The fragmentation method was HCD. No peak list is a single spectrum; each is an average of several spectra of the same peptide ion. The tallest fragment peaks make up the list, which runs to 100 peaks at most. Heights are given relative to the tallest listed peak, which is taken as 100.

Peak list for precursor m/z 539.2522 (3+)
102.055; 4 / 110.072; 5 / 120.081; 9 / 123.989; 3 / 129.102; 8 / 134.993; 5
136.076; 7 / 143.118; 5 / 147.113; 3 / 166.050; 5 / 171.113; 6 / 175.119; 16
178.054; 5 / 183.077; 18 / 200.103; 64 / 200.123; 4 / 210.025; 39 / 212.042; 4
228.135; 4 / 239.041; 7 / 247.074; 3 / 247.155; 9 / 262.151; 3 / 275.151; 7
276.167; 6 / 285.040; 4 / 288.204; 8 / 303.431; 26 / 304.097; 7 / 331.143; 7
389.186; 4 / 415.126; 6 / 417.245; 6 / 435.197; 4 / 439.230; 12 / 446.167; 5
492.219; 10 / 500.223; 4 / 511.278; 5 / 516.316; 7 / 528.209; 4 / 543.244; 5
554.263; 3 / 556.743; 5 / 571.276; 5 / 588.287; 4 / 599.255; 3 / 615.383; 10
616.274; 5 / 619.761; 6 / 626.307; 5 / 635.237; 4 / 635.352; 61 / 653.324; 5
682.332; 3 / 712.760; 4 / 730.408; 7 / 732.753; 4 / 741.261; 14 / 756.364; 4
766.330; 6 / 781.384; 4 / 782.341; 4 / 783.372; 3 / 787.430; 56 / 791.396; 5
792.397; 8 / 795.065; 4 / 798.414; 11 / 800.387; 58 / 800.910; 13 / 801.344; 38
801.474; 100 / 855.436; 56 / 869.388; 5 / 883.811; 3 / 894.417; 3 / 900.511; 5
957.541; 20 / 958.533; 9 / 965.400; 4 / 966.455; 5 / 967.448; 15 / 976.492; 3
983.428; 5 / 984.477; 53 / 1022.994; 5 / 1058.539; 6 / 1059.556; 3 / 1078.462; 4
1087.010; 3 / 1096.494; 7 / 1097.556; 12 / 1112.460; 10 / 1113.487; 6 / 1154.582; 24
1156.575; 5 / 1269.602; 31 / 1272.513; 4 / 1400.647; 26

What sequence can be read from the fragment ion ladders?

The precursor appears at m/z 539.2522 with charge 3+; its neutral mass is 1614.735 Da.

y ions in order from the C-terminus, measured from water plus a proton (19.018):
y1 175.119: +156.101 = R
y2 276.167: +101.048 = T
y3 439.230: +163.063 = Y
y5 635.352: +196.122 = maybe P + V; order not shown
y6 798.414: +163.062 = Y
y7 855.436: +57.022 = G
y8 984.477: +129.041 = E
y9 1097.556: +113.079 = L/I
y10 1154.582: +57.026 = G
y11 1269.602: +115.020 = D
Going from the last y ion to the whole peptide (MH+): 346.14 = residues left unassigned

Combined: [346.14]DGLEGY[196.122]YTR. These steps give only the mass of each gap. L is written for L/I.

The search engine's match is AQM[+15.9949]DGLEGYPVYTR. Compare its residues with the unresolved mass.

346.14 = AQM[+15.9949] (calculated 346.131)
196.122 = PV (calculated 196.121)
Total: 1614.735 Da calculated, 1614.735 Da from the precursor.

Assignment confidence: 99%
Fragment assignments:
y1: 175.119
y2: 276.167
y3: 439.230
y5: 635.352
y6: 798.414
y7: 855.436
y8: 984.477
y9: 1097.556
y10: 1154.582
y11: 1269.602
b2: 200.103
y6-NH3: 781.384
y8-NH3: 967.448
y11-H2O++: 626.307
b2-NH3: 183.077
imm E: 102.055
imm Y: 136.076